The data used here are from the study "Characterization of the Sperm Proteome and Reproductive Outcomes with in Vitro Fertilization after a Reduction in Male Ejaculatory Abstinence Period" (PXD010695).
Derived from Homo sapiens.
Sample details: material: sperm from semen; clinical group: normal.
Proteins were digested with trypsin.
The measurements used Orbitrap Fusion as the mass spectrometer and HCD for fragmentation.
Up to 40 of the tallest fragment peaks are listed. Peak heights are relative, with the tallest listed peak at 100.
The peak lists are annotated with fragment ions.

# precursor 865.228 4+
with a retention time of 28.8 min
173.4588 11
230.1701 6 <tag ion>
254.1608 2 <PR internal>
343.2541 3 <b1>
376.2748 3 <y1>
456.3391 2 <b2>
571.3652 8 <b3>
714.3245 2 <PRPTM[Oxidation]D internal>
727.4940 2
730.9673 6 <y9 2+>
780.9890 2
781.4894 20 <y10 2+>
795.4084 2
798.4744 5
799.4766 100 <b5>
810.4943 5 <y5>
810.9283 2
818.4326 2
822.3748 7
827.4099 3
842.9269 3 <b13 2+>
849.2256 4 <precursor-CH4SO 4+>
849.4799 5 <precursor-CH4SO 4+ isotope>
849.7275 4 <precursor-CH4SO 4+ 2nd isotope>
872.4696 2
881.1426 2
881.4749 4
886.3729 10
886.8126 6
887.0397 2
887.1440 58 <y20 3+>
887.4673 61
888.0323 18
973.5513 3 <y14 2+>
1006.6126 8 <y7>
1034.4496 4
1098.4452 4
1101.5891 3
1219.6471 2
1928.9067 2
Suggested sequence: [TMT6plex]-LLDLDPRPTM[Oxidation]DGDPDTPK[TMT6plex]PVSFTVK[TMT6plex] - probable, 90%
PTMs: a TMT 6/10/11-plex tag on the N-terminus, oxidation on M10, a TMT 6/10/11-plex tag on K18 and a TMT 6/10/11-plex tag on K25
Intensity explained: 61%
Bond coverage: 11 of 24
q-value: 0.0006
Protein: Cathelicidin antimicrobial peptide (CAMP, P49913)
Location: 58-82
Taxon: Homo sapiens
Observed mass: 3456.883 Da